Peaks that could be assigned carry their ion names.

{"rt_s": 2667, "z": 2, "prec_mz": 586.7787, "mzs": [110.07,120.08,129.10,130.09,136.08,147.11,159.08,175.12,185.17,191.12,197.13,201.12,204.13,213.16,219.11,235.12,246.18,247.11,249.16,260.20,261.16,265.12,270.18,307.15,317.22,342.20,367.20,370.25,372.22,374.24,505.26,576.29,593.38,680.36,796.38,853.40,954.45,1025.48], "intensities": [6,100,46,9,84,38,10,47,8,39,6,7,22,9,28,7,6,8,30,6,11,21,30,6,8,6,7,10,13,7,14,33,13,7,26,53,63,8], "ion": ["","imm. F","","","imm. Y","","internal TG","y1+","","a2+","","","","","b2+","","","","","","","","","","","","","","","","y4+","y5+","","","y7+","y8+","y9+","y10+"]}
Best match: FATGGYAAMQR (secure)
Chemical formula: C51H77N15O15S | Calculated mass: 1171.5444 Da | Backbone bonds with an ion: 7 of 10 | Neutral mass: 1171.543 Da | Peptide ends: one end was not made by the enzyme

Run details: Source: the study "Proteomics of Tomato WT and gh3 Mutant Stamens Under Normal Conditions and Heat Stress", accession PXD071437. The sample was taken from Solanum lycopersicum. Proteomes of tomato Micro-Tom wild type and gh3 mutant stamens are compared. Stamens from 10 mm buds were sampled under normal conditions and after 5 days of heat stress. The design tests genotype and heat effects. Recorded for this sample: strain: Micro-Tom; material: stamens from 10 mm floral buds. Enzymatic digestion was performed using trypsin. Note that the instrument was Q Exactive.